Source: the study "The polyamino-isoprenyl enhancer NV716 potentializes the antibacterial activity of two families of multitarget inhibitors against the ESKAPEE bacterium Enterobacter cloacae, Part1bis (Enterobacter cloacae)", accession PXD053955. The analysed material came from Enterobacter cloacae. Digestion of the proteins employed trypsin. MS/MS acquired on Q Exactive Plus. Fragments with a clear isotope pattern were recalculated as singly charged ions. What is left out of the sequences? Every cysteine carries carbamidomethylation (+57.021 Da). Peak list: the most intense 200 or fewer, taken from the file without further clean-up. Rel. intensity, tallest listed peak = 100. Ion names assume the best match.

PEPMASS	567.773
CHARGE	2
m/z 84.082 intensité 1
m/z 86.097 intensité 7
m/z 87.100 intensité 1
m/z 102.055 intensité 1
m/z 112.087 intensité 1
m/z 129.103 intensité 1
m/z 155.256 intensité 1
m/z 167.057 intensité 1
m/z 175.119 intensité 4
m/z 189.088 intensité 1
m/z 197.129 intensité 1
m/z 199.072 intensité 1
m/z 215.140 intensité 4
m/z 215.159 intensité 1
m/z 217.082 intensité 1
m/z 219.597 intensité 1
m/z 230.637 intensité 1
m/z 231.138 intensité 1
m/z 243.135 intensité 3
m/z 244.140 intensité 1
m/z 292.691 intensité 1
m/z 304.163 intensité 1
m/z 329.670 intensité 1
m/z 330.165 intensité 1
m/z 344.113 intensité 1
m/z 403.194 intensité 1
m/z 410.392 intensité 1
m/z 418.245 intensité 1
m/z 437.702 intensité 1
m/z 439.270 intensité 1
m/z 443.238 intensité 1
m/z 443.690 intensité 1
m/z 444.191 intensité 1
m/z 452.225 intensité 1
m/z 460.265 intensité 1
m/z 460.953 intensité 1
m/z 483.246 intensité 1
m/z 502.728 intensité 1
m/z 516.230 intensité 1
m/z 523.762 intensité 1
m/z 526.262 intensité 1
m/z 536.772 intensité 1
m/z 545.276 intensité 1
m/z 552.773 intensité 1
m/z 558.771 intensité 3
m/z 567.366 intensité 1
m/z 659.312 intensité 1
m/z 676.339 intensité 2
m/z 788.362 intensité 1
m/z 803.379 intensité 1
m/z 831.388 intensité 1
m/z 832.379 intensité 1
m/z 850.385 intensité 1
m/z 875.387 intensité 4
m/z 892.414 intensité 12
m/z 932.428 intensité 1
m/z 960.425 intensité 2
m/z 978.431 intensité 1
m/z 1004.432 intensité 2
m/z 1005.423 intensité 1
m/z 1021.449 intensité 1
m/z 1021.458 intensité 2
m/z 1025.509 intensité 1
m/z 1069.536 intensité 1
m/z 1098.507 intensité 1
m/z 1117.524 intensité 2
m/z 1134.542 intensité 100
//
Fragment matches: 1134.54: prec, 892.41: y7, 86.10: Imm-L/I, 875.39: y7-17, 175.12: y1, 215.14: a2, 243.14: b2, 558.77: prec-18(2+), 676.34: y5, 1021.46: y8, 1004.43: y8-17, 960.43: b8, 932.43: a8, 659.31: y5-17, 112.09: Imm-R-17, 460.27: y3, 102.06: Imm-E, 304.16: y2, 330.17: b3, 403.19: y6(2+), 831.39: b7, 437.70: y7-18(2+), 87.10: Imm-L/I iso1, 788.36: y6-17, 443.24: y3-17, 329.67: y5-18(2+), 244.14: b2 iso1
Peptide call: IESESERER
Certainty: 99%
Mods: none
Elemental formula: C44H75N15O20
Calculated monoisotopic mass: 1133.5313 Da
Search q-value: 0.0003
Measured neutral mass: 1133.531 Da
Order not fixed by the main ion series: S5-E6